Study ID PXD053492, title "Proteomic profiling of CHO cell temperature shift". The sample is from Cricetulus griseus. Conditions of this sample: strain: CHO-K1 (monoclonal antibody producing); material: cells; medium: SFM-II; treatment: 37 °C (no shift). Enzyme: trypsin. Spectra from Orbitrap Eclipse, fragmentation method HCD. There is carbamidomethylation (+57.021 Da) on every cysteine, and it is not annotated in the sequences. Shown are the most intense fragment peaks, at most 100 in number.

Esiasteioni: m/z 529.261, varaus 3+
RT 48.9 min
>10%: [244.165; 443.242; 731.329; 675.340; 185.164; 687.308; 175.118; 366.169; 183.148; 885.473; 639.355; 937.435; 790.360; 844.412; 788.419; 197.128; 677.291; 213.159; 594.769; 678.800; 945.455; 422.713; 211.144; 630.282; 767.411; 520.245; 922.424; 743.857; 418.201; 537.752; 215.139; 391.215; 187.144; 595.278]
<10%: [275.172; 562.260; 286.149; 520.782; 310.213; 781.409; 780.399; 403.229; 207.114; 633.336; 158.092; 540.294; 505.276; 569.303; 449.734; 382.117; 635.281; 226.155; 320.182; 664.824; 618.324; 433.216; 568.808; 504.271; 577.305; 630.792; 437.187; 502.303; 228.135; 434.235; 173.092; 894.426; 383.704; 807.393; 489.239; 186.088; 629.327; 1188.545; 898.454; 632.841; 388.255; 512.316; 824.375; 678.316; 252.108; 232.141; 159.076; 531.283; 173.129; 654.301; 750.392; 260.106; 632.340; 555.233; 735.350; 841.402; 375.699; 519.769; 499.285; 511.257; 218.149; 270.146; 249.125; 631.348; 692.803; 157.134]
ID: VLNAGGHFIDENGSR
Reliability: 0.99
PTMs: none
Molecular formula: C67H104N22O23
Monoisotopic mass: 1584.7645 Da
Backbone bonds with an ion: 11 of 14
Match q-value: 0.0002
Species: Cricetulus griseus
Measured neutral mass: 1584.761 Da
Termini: one end was not made by the enzyme
Annotation:
175.118  y(1)
433.216  y(4)
562.260  y(5)
677.291  y(6)
790.360  y(7)
937.435  y(8)
537.752  y(9)^2
1188.545  y(11)
594.769  y(11)^2
630.282  y(12)^2
687.308  y(13)^2
743.857  y(14)^2
213.159  b(2)
158.092  y(1)-NH3
678.316  y(13)-H2O^2
678.800  y(13)-NH3^2
735.350  y(14)-NH3^2
654.301  b(13)-NH3^2
185.164  a(2)
186.088  internal AGG
252.108  internal GGH